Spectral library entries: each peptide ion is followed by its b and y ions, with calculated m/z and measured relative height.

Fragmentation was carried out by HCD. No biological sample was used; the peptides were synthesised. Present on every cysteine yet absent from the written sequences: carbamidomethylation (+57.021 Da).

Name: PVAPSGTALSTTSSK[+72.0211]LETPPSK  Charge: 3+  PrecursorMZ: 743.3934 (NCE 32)
> mz:147.113; rel_int:14; label:y1+
> mz:197.128; rel_int:14; label:b2+
> mz:234.145; rel_int:4; label:y2+
> mz:268.166; rel_int:19; label:b3+
> mz:331.198; rel_int:17; label:y3+
> mz:365.218; rel_int:1; label:b4+
> mz:428.250; rel_int:100; label:y4+
> mz:452.250; rel_int:3; label:b5+
> mz:486.274; rel_int:2; label:y8++
> mz:509.272; rel_int:4; label:b6+
> mz:529.298; rel_int:19; label:y5+
> mz:529.790; rel_int:1; label:y9++
> mz:573.306; rel_int:1; label:y10++
> mz:610.320; rel_int:4; label:b7+
> mz:623.830; rel_int:1; label:y11++
> mz:658.341; rel_int:14; label:y6+
> mz:681.357; rel_int:19; label:b8+
> mz:729.378; rel_int:1; label:b15++
> mz:771.425; rel_int:21; label:y7+
> mz:774.412; rel_int:1; label:y14++
> mz:794.441; rel_int:13; label:b9+
> mz:850.441; rel_int:1; label:b17++
> mz:860.454; rel_int:1; label:y16++
> mz:881.473; rel_int:3; label:b10+
> mz:949.491; rel_int:1; label:b19++
> mz:971.541; rel_int:7; label:y8+
> mz:981.007; rel_int:1; label:y19++
> mz:982.520; rel_int:2; label:b11+
> mz:1016.526; rel_int:1; label:y20++
> mz:1058.573; rel_int:11; label:y9+
> mz:1083.568; rel_int:3; label:b12+
> mz:1145.605; rel_int:9; label:y10+
> mz:1170.600; rel_int:2; label:b13+
> mz:1246.652; rel_int:6; label:y11+
> mz:1257.632; rel_int:4; label:b14+
> mz:1347.700; rel_int:2; label:y12+
> mz:1434.732; rel_int:2; label:y13+
> mz:1457.748; rel_int:1; label:b15+
> mz:1547.816; rel_int:1; label:y14+
> mz:1699.875; rel_int:1; label:b17+
> mz:1800.923; rel_int:1; label:b18+

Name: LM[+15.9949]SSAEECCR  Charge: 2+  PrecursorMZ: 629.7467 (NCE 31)
> mz:175.119; rel_int:36; label:y1+
> mz:261.127; rel_int:100; label:b2+
> mz:335.150; rel_int:6; label:y2+
> mz:348.159; rel_int:44; label:b3+
> mz:635.271; rel_int:3; label:b6+

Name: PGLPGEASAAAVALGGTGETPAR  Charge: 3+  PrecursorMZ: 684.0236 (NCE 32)
> mz:155.081; rel_int:19; label:b2+
> mz:175.119; rel_int:17; label:y1+
> mz:246.156; rel_int:1; label:y2+
> mz:268.166; rel_int:13; label:b3+
> mz:343.209; rel_int:17; label:y3+
> mz:365.218; rel_int:4; label:b4+
> mz:366.188; rel_int:3; label:y7++
> mz:422.240; rel_int:3; label:b5+
> mz:423.209; rel_int:8; label:y9++
> mz:444.257; rel_int:27; label:y4+
> mz:479.751; rel_int:2; label:y10++
> mz:515.270; rel_int:1; label:y11++
> mz:551.282; rel_int:12; label:b6+
> mz:573.299; rel_int:4; label:y5+
> mz:622.320; rel_int:6; label:b7+
> mz:630.321; rel_int:32; label:y6+
> mz:709.352; rel_int:6; label:b8+
> mz:731.368; rel_int:10; label:y7+
> mz:780.389; rel_int:9; label:b9+
> mz:788.390; rel_int:45; label:y8+
> mz:843.426; rel_int:1; label:y19++
> mz:845.411; rel_int:100; label:y9+
> mz:851.426; rel_int:24; label:b10+
> mz:922.463; rel_int:54; label:b11+
> mz:958.495; rel_int:20; label:y10+
> mz:1021.531; rel_int:15; label:b12+
> mz:1029.532; rel_int:14; label:y11+
> mz:1092.568; rel_int:23; label:b13+
> mz:1128.601; rel_int:1; label:y12+
> mz:1199.638; rel_int:2; label:y13+
> mz:1205.652; rel_int:1; label:b14+
> mz:1262.674; rel_int:1; label:b15+

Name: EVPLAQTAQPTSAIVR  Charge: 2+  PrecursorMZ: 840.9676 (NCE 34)
> mz:175.119; rel_int:18; label:y1+
> mz:229.118; rel_int:7; label:b2+
> mz:274.187; rel_int:4; label:y2+
> mz:326.171; rel_int:7; label:b3+
> mz:387.271; rel_int:4; label:y3+
> mz:439.255; rel_int:2; label:b4+
> mz:458.309; rel_int:4; label:y4+
> mz:510.292; rel_int:4; label:b5+
> mz:545.341; rel_int:3; label:y5+
> mz:646.388; rel_int:4; label:y6+
> mz:726.912; rel_int:15; label:y14++
> mz:743.441; rel_int:100; label:y7+
> mz:871.500; rel_int:36; label:y8+
> mz:942.537; rel_int:59; label:y9+
> mz:1043.584; rel_int:58; label:y10+
> mz:1171.643; rel_int:47; label:y11+
> mz:1242.680; rel_int:48; label:y12+
> mz:1355.764; rel_int:9; label:y13+
> mz:1452.817; rel_int:10; label:y14+

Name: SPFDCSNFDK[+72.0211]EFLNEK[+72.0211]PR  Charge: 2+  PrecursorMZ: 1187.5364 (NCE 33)
> mz:175.119; rel_int:100; label:y1+
> mz:185.092; rel_int:26; label:b2+
> mz:272.172; rel_int:64; label:y2+
> mz:447.187; rel_int:50; label:b4+
> mz:472.288; rel_int:41; label:y3+
> mz:715.373; rel_int:62; label:y5+
> mz:828.457; rel_int:57; label:y6+
> mz:975.526; rel_int:47; label:y7+
> mz:1104.568; rel_int:42; label:y8+
> mz:1304.684; rel_int:44; label:y9+
> mz:1419.711; rel_int:91; label:y10+

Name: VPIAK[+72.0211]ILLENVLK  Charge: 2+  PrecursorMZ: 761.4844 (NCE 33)
> mz:147.113; rel_int:33; label:y1+
> mz:197.128; rel_int:86; label:b2+
> mz:260.197; rel_int:34; label:y2+
> mz:310.213; rel_int:20; label:b3+
> mz:359.265; rel_int:8; label:y3+
> mz:381.250; rel_int:25; label:b4+
> mz:473.308; rel_int:28; label:y4+
> mz:581.366; rel_int:30; label:b5+
> mz:602.351; rel_int:20; label:y5+
> mz:663.424; rel_int:8; label:y11++
> mz:694.450; rel_int:14; label:b6+
> mz:711.950; rel_int:36; label:y12++
> mz:715.435; rel_int:36; label:y6+
> mz:807.534; rel_int:15; label:b7+
> mz:828.519; rel_int:61; label:y7+
> mz:920.618; rel_int:9; label:b8+
> mz:941.603; rel_int:67; label:y8+
> mz:1049.661; rel_int:10; label:b9+
> mz:1141.719; rel_int:48; label:y9+
> mz:1163.703; rel_int:17; label:b10+
> mz:1212.756; rel_int:100; label:y10+
> mz:1325.840; rel_int:33; label:y11+
> mz:1422.893; rel_int:10; label:y12+

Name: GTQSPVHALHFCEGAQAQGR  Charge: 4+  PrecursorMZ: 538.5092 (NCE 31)
> mz:159.076; rel_int:49; label:b2+
> mz:175.119; rel_int:32; label:y1+
> mz:216.122; rel_int:14; label:y4++
> mz:232.140; rel_int:22; label:y2+
> mz:280.151; rel_int:2; label:y5++
> mz:344.180; rel_int:6; label:y7++
> mz:360.199; rel_int:39; label:y3+
> mz:374.167; rel_int:7; label:b4+
> mz:431.236; rel_int:100; label:y4+
> mz:446.238; rel_int:5; label:b9++
> mz:471.220; rel_int:8; label:b5+
> mz:514.767; rel_int:2; label:b10++
> mz:559.295; rel_int:36; label:y5+
> mz:560.939; rel_int:11; label:y15+++
> mz:593.290; rel_int:9; label:y16+++
> mz:630.332; rel_int:6; label:y6+
> mz:630.781; rel_int:10; label:y11++
> mz:659.639; rel_int:51; label:b19+++
> mz:707.347; rel_int:39; label:b7+
> mz:722.841; rel_int:1; label:y13++
> mz:732.838; rel_int:8; label:b13++
> mz:761.349; rel_int:18; label:b14++
> mz:791.371; rel_int:8; label:y14++
> mz:796.867; rel_int:34; label:b15++
> mz:816.396; rel_int:16; label:y8+
> mz:840.905; rel_int:7; label:y15++
> mz:860.897; rel_int:15; label:b16++
> mz:889.431; rel_int:15; label:y16++
> mz:891.468; rel_int:1; label:b9+
> mz:896.415; rel_int:2; label:b17++
> mz:976.427; rel_int:7; label:y9+
> mz:1028.527; rel_int:1; label:b10+
> mz:1444.675; rel_int:2; label:y13+

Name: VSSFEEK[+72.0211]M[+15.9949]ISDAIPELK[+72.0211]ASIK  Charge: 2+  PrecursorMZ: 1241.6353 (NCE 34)
> mz:147.113; rel_int:13; label:y1+
> mz:260.197; rel_int:9; label:y2+
> mz:347.229; rel_int:16; label:y3+
> mz:418.266; rel_int:31; label:y4+
> mz:618.382; rel_int:21; label:y5+
> mz:731.466; rel_int:16; label:y6+
> mz:957.562; rel_int:100; label:y8+

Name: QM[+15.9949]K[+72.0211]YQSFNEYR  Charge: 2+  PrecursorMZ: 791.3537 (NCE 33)
> mz:175.119; rel_int:100; label:y1+
> mz:276.101; rel_int:26; label:b2+
> mz:338.182; rel_int:13; label:y2+
> mz:467.225; rel_int:7; label:y3+
> mz:815.368; rel_int:10; label:y6+
> mz:943.427; rel_int:17; label:y7+
> mz:1106.490; rel_int:26; label:y8+
> mz:1306.606; rel_int:90; label:y9+

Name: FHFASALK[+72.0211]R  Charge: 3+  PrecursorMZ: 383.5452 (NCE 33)
> mz:175.119; rel_int:41; label:y1+
> mz:244.663; rel_int:4; label:y3++
> mz:285.135; rel_int:81; label:b2+
> mz:359.216; rel_int:3; label:y6++
> mz:375.235; rel_int:100; label:y2+
> mz:432.203; rel_int:39; label:b3+
> mz:488.319; rel_int:59; label:y3+
> mz:503.240; rel_int:7; label:b4+
> mz:559.356; rel_int:19; label:y4+
> mz:590.272; rel_int:2; label:b5+
> mz:646.388; rel_int:5; label:y5+
> mz:661.309; rel_int:3; label:b6+

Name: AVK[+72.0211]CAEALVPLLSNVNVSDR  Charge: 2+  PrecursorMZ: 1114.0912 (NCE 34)
> mz:171.113; rel_int:7; label:b2+
> mz:175.119; rel_int:43; label:y1+
> mz:371.229; rel_int:18; label:b3+
> mz:590.289; rel_int:10; label:y5+
> mz:689.358; rel_int:6; label:y6+
> mz:803.401; rel_int:7; label:y7+
> mz:1116.601; rel_int:6; label:y10+
> mz:1213.654; rel_int:100; label:y11+
> mz:1312.722; rel_int:25; label:y12+
> mz:1425.806; rel_int:17; label:y13+
> mz:1496.843; rel_int:10; label:y14+

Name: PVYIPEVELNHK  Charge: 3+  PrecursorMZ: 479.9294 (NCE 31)
> mz:147.113; rel_int:33; label:y1+
> mz:197.128; rel_int:59; label:b2+
> mz:256.153; rel_int:3; label:y4++
> mz:284.172; rel_int:28; label:y2+
> mz:320.674; rel_int:4; label:y5++
> mz:360.192; rel_int:100; label:b3+
> mz:370.208; rel_int:6; label:y6++
> mz:398.215; rel_int:27; label:y3+
> mz:434.730; rel_int:1; label:y7++
> mz:473.276; rel_int:96; label:b4+
> mz:483.256; rel_int:84; label:y8++
> mz:511.299; rel_int:42; label:y4+
> mz:539.798; rel_int:7; label:y9++
> mz:570.329; rel_int:12; label:b5+
> mz:640.341; rel_int:64; label:y5+
> mz:670.864; rel_int:1; label:y11++
> mz:699.371; rel_int:48; label:b6+
> mz:739.410; rel_int:37; label:y6+
> mz:798.440; rel_int:1; label:b7+
> mz:868.452; rel_int:12; label:y7+
> mz:927.482; rel_int:1; label:b8+
> mz:965.505; rel_int:39; label:y8+
> mz:1078.589; rel_int:1; label:y9+